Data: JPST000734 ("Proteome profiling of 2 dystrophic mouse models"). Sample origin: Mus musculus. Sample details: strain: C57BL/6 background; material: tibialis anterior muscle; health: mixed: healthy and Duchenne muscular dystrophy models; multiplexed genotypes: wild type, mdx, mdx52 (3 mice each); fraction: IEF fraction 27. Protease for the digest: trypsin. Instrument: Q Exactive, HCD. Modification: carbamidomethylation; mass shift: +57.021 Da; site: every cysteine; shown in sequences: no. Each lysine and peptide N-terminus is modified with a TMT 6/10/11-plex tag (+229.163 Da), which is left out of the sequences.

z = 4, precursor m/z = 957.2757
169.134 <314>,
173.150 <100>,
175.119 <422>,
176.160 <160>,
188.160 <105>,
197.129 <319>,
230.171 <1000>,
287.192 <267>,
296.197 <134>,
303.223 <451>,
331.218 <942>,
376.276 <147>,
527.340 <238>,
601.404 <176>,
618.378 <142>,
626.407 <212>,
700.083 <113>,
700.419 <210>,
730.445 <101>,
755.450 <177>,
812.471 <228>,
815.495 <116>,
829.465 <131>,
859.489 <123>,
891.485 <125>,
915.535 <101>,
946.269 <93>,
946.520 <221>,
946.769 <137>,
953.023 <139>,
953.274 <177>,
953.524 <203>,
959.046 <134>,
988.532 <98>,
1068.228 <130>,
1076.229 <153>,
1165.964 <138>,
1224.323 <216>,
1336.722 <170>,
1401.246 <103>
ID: TPVVEGLTEGEEEELRAELAKVEEEIVTLR (0.90)
Modifications: only the fixed ones
Chemical formula: C161[13C]8H283N39[15N]2O58
Explained intensity: 68%
Bonds covered: 11 of 29
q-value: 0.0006
Order taken from the database: P2-V3, L7-E14, L15-V22, I26-L29
Fragment matches:
int(PV-CO) 169.134
y1 175.119
int(PV) 197.129
intact tag 230.171
int(PVV) 296.197
a1 303.223
b1 331.218
b3 527.340
y5 601.404
b4 626.407
y16+++ 700.083
y16+++ 13C 700.419
y6 730.445
b5 755.450
b6 812.471
y7 859.489
precursor-NH3++++ 953.023
precursor-NH3++++ 13C 953.274
precursor-NH3++++ 13C2 953.524
y8 988.532
y29+++ 1165.964